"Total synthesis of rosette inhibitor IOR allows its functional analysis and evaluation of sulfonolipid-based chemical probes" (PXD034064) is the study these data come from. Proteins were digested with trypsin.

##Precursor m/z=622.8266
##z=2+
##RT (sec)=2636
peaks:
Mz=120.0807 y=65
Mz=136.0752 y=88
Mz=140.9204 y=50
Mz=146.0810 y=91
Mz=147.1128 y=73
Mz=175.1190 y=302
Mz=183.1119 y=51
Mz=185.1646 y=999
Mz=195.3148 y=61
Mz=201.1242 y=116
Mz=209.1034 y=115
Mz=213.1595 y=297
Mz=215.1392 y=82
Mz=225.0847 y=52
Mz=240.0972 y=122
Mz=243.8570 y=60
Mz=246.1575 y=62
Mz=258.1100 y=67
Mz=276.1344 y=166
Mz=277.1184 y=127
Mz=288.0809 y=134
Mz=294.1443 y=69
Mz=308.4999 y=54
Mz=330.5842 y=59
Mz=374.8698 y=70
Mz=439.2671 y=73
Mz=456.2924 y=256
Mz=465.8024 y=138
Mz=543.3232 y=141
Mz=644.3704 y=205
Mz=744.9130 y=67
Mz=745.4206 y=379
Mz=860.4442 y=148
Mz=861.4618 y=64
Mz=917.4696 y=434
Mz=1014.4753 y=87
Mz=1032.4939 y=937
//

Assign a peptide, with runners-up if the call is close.
VLDGDTTSPIAR
Estimated probability: 0.99

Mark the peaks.
185.16 [a2] | 1032.49 [y10] | 917.47 [y9] | 745.42 [y7] | 175.12 [y1] | 213.16 [b2] | 456.29 [y4] | 644.37 [y6] | 860.44 [y8] | 543.32 [y5] | 288.08 [internal-DGD] | 1014.48 [y10-H2O] | 439.27 [y4-NH3] | 246.16 [y2]

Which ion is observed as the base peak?
m/z 185.1646 represents a2, namely the first 2 residues (VL), charge 1+, minus CO.